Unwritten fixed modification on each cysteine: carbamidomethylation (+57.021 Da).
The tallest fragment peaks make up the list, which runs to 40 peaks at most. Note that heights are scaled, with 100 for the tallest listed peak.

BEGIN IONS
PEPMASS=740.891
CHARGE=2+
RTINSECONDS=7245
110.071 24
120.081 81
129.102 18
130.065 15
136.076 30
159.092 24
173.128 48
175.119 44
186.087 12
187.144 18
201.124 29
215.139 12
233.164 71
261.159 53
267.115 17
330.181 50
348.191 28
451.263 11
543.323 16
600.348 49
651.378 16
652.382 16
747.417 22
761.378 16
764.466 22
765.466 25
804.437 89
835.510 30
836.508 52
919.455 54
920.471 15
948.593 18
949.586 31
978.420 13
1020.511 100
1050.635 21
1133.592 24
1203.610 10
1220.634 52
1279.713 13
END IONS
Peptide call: LFSITDGFGPTVAR
Estimated probability: 0.99
Mods: none | Chemical formula: C68H105N17O20 | Matched intensity: 66% | Backbone bonds with an ion: 9 of 13 | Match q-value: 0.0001
Marked peaks: 175.119: y1, 543.323: y5, 600.348: y6, 747.417: y7, 804.437: y8, 919.455: y9, 1020.511: y10, 1133.592: y11, 1220.634: y12, 261.159: b2, 348.191: b3, 1203.610: y12-NH3, 330.181: b3-H2O, 233.164: a2, 173.128: internal SI-CO, 187.144: internal IT-CO, 201.124: internal SI, 215.139: internal IT, 120.081: imm(F)

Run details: The sample derives from Dreissena rostriformis bugensis. Recorded for this sample: material: digestive gland. Peptides were generated by digestion with trypsin. Measurements were performed with Q Exactive HF-X as the instrument.